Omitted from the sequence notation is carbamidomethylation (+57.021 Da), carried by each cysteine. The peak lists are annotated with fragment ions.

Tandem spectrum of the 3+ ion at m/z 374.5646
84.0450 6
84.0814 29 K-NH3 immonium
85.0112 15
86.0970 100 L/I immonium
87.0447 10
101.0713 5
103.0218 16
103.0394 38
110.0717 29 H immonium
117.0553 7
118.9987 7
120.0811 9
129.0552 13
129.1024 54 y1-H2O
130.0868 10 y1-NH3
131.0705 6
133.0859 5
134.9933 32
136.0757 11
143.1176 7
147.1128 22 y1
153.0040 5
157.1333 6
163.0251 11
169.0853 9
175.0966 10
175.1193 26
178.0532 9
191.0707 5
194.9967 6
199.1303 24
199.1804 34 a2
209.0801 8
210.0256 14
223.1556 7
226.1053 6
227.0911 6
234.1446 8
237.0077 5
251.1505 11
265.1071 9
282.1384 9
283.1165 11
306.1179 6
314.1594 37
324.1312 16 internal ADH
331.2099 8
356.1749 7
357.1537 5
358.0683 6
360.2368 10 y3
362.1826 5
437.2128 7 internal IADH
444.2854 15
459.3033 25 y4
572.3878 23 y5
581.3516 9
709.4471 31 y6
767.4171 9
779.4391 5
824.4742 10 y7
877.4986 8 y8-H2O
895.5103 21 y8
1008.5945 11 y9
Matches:
* LIADHLVGRK	confident
PTMs: none | Molecular formula: C50H88N16O13 | Calculated mass: 1120.6717 Da | Precursor error: +0.3 ppm | Share of listed intensity explained: 47% | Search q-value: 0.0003 | Protein: ATP-dependent 6-phosphofructokinase subunit beta (PFK2, P16862) | Protein's organism: Saccharomyces cerevisiae | Residues whose order the peaks leave open: G8-R9

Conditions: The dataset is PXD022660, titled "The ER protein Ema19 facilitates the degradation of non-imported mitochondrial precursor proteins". Species listed for the study: Chlamydomonas reinhardtii and Saccharomyces cerevisiae. Peptides were produced with trypsin as the protease. The instrument used was Q Exactive HF. The peak lists were processed by MaxQuant, which moves fragments of known charge to their 1+ m/z.